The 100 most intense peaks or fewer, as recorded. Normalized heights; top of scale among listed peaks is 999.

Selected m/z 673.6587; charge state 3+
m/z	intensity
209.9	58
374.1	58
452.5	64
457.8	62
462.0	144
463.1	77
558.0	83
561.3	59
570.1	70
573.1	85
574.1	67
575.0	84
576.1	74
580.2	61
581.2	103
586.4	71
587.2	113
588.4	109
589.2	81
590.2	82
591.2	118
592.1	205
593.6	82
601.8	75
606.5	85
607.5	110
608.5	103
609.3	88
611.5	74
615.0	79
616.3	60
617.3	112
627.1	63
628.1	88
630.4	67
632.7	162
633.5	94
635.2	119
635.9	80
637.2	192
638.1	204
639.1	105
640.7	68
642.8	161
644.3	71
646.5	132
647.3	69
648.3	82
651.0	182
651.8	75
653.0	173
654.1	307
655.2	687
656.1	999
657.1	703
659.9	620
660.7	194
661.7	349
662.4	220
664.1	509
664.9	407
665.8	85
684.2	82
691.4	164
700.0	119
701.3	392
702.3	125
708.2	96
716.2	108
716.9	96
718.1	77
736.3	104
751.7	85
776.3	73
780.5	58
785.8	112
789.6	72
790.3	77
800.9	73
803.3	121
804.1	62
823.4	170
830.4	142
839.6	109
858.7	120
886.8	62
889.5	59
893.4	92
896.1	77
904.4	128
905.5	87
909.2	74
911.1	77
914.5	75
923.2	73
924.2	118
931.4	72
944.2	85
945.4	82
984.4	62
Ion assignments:
374.1  y3
587.2  y5
803.3  y7
904.4  y8
611.5  y11^2
659.9  y12^2
701.3  b6
823.4  b15^2
716.2  y6 or y13^2
702.3  b6 M+1
804.1  y7 M+1
905.5  y8 M+1
Sequences that fit:
  AQDC(cam)LLPM(ox)GITSENVAQR (90%)
Modifications: carbamidomethylation on C4 and oxidation on M8
Calculated mass: 2017.9561 Da
Precursor error: -0.9 ppm
Explained intensity: 15%
Order not fixed by the main ion series: A1-L6, M8-I10, S12-E13, N14-V15, A16-R18

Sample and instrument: Cleaved with trypsin. Spectra were acquired by CID fragmentation. Fragment m/z values are accurate only to about 0.5.